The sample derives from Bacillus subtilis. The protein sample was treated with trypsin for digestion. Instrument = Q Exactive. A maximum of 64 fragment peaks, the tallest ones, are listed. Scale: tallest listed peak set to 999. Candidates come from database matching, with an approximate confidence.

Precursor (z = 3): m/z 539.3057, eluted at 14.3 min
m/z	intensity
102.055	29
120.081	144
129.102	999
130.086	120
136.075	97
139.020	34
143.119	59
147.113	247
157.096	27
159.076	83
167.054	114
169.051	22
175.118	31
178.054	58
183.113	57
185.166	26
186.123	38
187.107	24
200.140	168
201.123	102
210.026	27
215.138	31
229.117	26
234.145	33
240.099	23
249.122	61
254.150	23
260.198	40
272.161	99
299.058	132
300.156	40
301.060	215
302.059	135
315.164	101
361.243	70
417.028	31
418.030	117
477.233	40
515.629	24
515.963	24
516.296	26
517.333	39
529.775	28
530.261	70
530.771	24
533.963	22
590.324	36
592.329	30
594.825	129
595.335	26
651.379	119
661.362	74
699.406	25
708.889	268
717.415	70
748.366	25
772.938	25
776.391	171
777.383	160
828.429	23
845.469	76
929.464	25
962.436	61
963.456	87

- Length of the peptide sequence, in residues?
  15 residues long.

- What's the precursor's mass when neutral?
  Result 1614.895 Da; calc: (m/z − 1.00728) × 3.

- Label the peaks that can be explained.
  147.113 → y1+
260.198 → y2+
361.243 → y3+
845.469 → y7+
594.825 → y11++
651.379 → y12++
708.889 → y13++
772.938 → y14++
515.629 → y14+++
200.140 → b2+
315.164 → b3+
129.102 → y1-H2O+
130.086 → y1-NH3+
699.406 → y6-NH3+
183.113 → b2-NH3+
254.150 → internal-LGT-H2O
272.161 → internal-LGT
102.055 → E immonium
515.963 → y14+++ isotope
516.296 → y14+++ 2nd isotope

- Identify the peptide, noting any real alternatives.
  AKDLGTGKEQNITIK
Conf.: high, 99%